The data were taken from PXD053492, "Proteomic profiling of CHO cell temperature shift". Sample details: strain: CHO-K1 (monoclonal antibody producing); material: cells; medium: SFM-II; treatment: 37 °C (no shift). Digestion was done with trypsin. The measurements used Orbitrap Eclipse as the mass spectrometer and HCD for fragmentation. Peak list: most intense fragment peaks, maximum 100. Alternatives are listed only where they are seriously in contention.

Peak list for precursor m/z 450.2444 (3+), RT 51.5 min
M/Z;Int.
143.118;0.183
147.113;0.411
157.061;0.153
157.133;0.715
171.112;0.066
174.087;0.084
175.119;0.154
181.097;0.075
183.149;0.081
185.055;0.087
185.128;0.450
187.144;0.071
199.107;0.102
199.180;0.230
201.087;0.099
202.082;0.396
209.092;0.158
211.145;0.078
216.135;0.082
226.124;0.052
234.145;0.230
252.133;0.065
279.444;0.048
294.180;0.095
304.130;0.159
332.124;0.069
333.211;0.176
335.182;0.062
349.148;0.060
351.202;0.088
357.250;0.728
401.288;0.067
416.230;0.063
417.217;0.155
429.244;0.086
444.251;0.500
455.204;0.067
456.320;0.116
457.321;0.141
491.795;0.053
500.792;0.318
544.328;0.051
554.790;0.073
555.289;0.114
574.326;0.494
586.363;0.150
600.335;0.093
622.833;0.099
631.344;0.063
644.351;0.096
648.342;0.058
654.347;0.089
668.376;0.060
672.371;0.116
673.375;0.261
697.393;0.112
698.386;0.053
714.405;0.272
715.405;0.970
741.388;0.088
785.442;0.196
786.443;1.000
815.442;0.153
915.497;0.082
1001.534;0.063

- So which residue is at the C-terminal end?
  K, that is, lysine.

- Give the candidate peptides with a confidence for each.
  SNFLSRPVDVSK
Reliability: 99%

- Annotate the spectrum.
  y(8)++ at 444.251, y(10)++ at 574.326, y(1) at 147.113, b(2) at 202.082, y(9)++ at 500.792, y(2) at 234.145, y(3) at 333.211, y(11)-NH3++ at 622.833, y(6) at 644.351, b(2)-NH3 at 185.055, a(2) at 174.087, y(2)-H2O at 216.135, b(3)-NH3 at 332.124, y(11)++ at 631.344, b(3) at 349.148, y(9)-H2O++ at 491.795